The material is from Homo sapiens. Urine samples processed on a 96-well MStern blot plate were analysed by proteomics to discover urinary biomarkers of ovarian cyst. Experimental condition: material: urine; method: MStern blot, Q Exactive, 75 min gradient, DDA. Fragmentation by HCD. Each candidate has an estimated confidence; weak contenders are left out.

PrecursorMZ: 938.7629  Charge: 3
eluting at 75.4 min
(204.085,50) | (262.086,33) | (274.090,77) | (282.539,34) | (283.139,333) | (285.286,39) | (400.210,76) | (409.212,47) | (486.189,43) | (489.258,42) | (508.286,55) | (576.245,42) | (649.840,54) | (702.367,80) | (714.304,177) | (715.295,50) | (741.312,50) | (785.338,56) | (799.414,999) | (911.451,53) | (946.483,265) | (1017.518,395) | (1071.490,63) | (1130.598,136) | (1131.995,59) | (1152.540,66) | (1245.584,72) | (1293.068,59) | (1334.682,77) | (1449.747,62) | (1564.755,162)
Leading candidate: (carb)-DAPGQYGAYFHDDGFLAFPGHVFSR
Estimated confidence: probable
Other candidates: nothing close
PTMs: carbamylation on the N-terminus | Elemental formula: C131H172N34O37 | Monoisotopic mass: 2813.2623 Da | Error: +1.6 ppm | Backbone bonds with an ion: 11 of 24
Assigned peaks:
  409.212 y3+
  508.286 y4+
  702.367 y6+
  799.414 y7+
  400.210 y7++
  946.483 y8+
  1017.518 y9+
  1130.598 y10+
  1334.682 y12+
  1449.747 y13+
  1564.755 y14+
  1293.068 y23++
  283.139 int. PGQ